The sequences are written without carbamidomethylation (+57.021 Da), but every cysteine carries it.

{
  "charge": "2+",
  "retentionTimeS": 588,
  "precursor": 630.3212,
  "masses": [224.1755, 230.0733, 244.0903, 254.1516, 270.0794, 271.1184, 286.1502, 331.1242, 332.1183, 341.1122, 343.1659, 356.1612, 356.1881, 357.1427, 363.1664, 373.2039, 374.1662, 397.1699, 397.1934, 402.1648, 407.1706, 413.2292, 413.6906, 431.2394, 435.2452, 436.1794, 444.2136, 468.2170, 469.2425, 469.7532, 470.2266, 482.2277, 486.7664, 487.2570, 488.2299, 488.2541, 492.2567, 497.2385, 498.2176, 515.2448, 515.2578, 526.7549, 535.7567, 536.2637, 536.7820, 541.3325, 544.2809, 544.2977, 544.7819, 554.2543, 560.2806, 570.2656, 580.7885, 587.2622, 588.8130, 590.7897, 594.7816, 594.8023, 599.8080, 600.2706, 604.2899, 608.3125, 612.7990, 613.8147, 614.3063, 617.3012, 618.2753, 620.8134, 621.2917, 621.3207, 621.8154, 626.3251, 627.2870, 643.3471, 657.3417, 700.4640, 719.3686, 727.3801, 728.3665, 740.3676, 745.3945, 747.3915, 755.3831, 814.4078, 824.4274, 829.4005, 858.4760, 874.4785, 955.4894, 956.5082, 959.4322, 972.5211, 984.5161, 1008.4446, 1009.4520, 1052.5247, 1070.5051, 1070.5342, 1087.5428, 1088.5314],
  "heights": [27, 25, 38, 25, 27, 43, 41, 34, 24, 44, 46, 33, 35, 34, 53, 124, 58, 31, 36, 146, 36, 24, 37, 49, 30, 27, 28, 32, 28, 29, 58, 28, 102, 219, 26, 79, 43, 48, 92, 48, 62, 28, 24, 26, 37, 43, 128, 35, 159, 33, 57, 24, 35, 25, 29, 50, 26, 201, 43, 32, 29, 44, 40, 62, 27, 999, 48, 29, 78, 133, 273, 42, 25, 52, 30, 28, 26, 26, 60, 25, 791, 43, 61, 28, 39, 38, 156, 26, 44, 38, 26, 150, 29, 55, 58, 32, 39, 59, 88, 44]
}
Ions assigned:
286.1502,y2-NH3
331.1242,int TDN
373.2039,y6++
374.1662,a4
402.1648,b4
413.2292,y3-H2O
431.2394,y3
470.2266,b9-H2O++
486.7664,y8++
497.2385,b5-H2O
498.2176,b5-NH3
515.2448,b5
535.7567,y9-NH3++
544.2809,y9++
544.7819,y9++ isotope
560.2806,y4
594.8023,y10++
600.2706,y5-NH3
617.3012,y5
621.3207,prec-H2O++
621.8154,prec-NH3++
626.3251,b6-NH3
643.3471,b6
727.3801,y6-H2O
728.3665,y6-NH3
745.3945,y6
829.4005,b8
858.4760,y7
955.4894,y8-NH3
972.5211,y8
1070.5342,y9-NH3
1087.5428,y9
Proposed peptides:
1. ATDNLKGEQQR (99%)
Chemical formula: C50H86N18O20; Explained intensity: 62%; Neutral mass: 1258.628 Da; Specificity: one end was not made by the enzyme; Stretches of unproven order: Q9-R11

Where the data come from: Sampled organism(s): Adineta vaga. Sample details: material: whole animal soluble protein extract. Cleaved with trypsin. The measurements were made on timsTOF Pro.